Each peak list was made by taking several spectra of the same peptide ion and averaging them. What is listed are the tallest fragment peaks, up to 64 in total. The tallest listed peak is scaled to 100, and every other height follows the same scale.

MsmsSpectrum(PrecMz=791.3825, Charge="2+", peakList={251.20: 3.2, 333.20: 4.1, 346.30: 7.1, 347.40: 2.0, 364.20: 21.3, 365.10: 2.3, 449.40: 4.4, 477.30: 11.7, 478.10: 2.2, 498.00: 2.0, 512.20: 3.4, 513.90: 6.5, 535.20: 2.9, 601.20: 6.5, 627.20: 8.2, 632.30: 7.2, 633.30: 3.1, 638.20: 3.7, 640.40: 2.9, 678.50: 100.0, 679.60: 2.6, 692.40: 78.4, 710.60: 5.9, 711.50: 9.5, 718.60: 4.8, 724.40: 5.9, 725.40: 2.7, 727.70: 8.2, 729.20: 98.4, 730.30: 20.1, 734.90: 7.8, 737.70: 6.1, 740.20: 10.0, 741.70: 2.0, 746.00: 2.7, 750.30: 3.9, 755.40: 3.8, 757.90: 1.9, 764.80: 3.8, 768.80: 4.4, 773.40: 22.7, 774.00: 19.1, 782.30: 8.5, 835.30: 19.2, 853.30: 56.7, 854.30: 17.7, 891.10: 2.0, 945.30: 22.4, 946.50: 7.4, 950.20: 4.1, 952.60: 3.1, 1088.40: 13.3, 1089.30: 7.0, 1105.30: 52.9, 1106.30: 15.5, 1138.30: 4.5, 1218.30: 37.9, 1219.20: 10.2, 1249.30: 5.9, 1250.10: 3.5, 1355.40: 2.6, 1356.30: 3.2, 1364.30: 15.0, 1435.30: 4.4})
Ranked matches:
  LLHIC[Carbamidomethyl]SEPPSDDAK - secure, 99%
Chemical formula: C67H108N18O24S; Monoisotopic mass: 1580.7505 Da; Bond coverage: 11 of 13; Source protein: 26S proteasome regulatory subunit rpn1 (rpn1, P87048); Protein positions: 611-624
Marked peaks: 333.20 = y(3) | 346.30 = b(3)-H2O | 364.20 = b(3) | 449.40 = a(4) | 477.30 = b(4) | 478.10 = b(4) M+1 | 535.20 = y(5) | 632.30 = y(6) | 633.30 = y(6) M+1 | 678.50 = y(12)++ | 724.40 = b(6) | 725.40 = b(6) M+1 | 729.20 = y(7) | 730.30 = y(7) M+1 | 734.90 = y(13)++ | 782.30 = prec-H2O++ | 835.30 = b(7)-H2O | 853.30 = b(7) | 854.30 = b(7) M+1 | 945.30 = y(9) | 950.20 = b(8) | 1088.40 = y(10)-NH3 | 1089.30 = y(10)-NH3 M+1 | 1105.30 = y(10) | 1106.30 = y(10) M+1 | 1218.30 = y(11) | 1219.20 = y(11) M+1 | 1249.30 = b(11) | 1355.40 = y(12) | 1364.30 = b(12)

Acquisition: The sample analysed here came from Schizosaccharomyces pombe. Method used for fragmentation: CID. Fragments were measured at unit resolution, so match them within 0.5 m/z.